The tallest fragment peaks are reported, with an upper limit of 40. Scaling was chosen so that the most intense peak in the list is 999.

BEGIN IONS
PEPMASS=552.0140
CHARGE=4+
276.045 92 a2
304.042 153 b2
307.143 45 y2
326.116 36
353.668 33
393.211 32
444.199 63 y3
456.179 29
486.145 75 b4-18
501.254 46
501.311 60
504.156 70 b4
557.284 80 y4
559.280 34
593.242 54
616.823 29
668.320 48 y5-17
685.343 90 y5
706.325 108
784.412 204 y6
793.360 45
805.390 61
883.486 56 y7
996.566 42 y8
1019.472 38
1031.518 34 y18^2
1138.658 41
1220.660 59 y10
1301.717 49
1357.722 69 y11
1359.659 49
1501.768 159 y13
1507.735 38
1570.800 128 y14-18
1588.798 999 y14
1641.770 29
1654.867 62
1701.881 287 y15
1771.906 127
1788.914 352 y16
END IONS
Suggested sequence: C(+39.99)C(+57.02)ISLSGSHSHLVVQLHC(+57.02)K - 0.90
Cleavages seen: 15 of 18 | Taxon: Mus musculus | Residues the ladder does not order: G7-S8, S10-H11, C18-K19

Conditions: Sample from Mus musculus. Experimental condition: treatment: proximity-dependent biotinylation of Lima1 interactors; extract: anti-biotin antibody enrichment of biotinylated peptides. The proteins had been digested by trypsin. Analysis was carried out on timsTOF Pro. Multiply charged fragments may be listed at their singly charged m/z, since the data were charge-deconvoluted.